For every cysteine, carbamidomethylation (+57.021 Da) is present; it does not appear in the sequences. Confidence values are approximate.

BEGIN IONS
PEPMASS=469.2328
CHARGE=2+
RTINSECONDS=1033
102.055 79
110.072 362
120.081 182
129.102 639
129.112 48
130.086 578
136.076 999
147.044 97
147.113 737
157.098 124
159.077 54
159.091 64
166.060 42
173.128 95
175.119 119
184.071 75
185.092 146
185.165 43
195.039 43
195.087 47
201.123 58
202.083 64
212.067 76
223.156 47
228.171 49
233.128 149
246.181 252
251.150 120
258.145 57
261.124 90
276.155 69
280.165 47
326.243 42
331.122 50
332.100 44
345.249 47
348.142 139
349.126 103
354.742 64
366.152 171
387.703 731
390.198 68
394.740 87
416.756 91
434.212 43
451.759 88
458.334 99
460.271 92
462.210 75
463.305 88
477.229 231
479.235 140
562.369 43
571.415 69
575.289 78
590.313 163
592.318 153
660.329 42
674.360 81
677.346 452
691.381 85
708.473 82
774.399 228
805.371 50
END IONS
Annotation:
147.113,y1 +K
276.155,y2 +E
390.198,y3 +N
477.229,y4 +S
590.313,y5 +I
677.346,y6 +S
774.399,y7 +P
387.703,y7++
261.124,b2 +YP
129.102,y1-H2O
130.086,y1-NH3
258.145,y2-H2O
233.128,a2
157.098,PS-CO internal
173.128,SI-CO internal
184.071,SN-H2O internal
185.092,PS internal
201.123,SI internal
202.083,SN internal
331.122,SNE internal
102.055,immonium E
136.076,immonium Y
Peptide call: YPSISNEK
Estimated confidence: likely, 70%
Runners-up: YPSINSEK, unlikely, 25%
The evidence is split between these peptides.

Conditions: The sample was prepared from Salmo salar. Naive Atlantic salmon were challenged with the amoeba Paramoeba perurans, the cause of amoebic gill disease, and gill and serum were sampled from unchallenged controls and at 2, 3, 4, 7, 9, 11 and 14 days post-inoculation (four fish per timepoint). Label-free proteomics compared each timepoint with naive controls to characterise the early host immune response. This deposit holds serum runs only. Sample details: material: blood serum. The sample was digested using trypsin. Precursors were fragmented using HCD; instrument: Q Exactive.